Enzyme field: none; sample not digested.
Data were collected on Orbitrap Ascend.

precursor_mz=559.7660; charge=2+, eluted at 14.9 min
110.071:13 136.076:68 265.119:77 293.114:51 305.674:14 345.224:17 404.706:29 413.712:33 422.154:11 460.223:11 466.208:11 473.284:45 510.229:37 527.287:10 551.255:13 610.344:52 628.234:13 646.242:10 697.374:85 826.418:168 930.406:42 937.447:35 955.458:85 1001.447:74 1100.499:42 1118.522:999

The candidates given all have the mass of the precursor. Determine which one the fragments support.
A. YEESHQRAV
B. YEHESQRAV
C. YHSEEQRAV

A, i.e. YEESHQRAV. b and y ions matched to peaks: 13 for A, 9 for B and 6 for C.

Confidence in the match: 0.99
Identified fragments: y3+ 345.224; y4+ 473.284; y5+ 610.344; y5++ 305.674; y6+ 697.374; y7+ 826.418; y7++ 413.712; y8+ 955.458; b2+ 293.114; b3+ 422.154; b5+ 646.242; b7+ 930.406; b8+ 1001.447; y7-H2O++ 404.706; y8-H2O+ 937.447; b5-H2O+ 628.234; a2+ 265.119; precursor-NH3++ 551.255; precursor+ 1118.522; Imm-H 110.071; Imm-Y 136.076